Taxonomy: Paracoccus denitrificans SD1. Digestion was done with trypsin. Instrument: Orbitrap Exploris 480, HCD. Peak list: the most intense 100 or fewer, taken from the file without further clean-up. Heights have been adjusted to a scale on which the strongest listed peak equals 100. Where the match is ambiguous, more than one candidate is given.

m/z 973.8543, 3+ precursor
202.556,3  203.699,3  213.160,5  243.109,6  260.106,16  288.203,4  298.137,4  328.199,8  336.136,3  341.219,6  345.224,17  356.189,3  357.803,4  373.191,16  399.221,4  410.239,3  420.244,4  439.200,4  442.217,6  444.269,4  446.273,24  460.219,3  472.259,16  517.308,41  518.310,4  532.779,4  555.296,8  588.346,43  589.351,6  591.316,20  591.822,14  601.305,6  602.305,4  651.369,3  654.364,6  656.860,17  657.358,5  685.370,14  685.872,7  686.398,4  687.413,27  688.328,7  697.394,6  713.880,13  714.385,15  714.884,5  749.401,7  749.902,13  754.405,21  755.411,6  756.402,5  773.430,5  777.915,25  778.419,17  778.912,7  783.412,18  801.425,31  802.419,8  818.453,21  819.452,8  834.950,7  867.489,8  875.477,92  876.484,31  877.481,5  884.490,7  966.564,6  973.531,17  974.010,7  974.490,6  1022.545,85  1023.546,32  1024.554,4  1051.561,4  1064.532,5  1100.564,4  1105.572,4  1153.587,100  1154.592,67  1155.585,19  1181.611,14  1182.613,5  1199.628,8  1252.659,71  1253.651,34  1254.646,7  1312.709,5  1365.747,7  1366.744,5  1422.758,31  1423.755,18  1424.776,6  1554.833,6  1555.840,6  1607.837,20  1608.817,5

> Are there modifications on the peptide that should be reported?
No, none to report.

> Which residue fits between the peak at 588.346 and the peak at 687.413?
Between the peaks lies a gap of 99.067, matching valine (V), for which the residue mass is 99.068.

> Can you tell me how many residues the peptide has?
30 residues.

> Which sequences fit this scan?
1) MGALVESLPTTVLGGAGLVMFGMVAATGIR (prob. 0.99)

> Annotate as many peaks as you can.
[(288.203, "y2"), (345.224, "y3"), (446.273, "y4"), (517.308, "y5"), (588.346, "y6"), (687.413, "y7"), (818.453, "y8"), (875.477, "y9"), (1022.545, "y10"), (1153.587, "y11"), (1252.659, "y12"), (1365.747, "y13"), (1422.758, "y14"), (1607.837, "y17"), (260.106, "b3"), (373.191, "b4"), (472.259, "b5"), (601.305, "b6"), (688.328, "b7"), (801.425, "b8"), (1100.564, "b11"), (1199.628, "b12"), (1312.709, "b13"), (1554.833, "b17"), (328.199, "y3-NH3"), (1051.561, "y22-NH3²⁺"), (783.412, "b8-H2O"), (1181.611, "b12-H2O"), (213.160, "int(LV)"), (243.109, "int(GGAG)"), (336.136, "int(MFG)"), (341.219, "int(GALV)"), (399.221, "int(SLPT)"), (518.310, "y5 M+1"), (589.351, "y6 M+1"), (602.305, "b6 M+1"), (819.452, "y8 M+1"), (876.484, "y9 M+1"), (877.481, "y9 M+2"), (1023.546, "y10 M+1"), (1024.554, "y10 M+2"), (1154.592, "y11 M+1"), (1155.585, "y11 M+2"), (1182.613, "b12-H2O M+1"), (1366.744, "y13 M+1"), (1423.755, "y14 M+1"), (1555.840, "b17 M+1")]

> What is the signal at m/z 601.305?
m/z 601.305 is b6: the first 6 residues (MGALVE), charge 1+.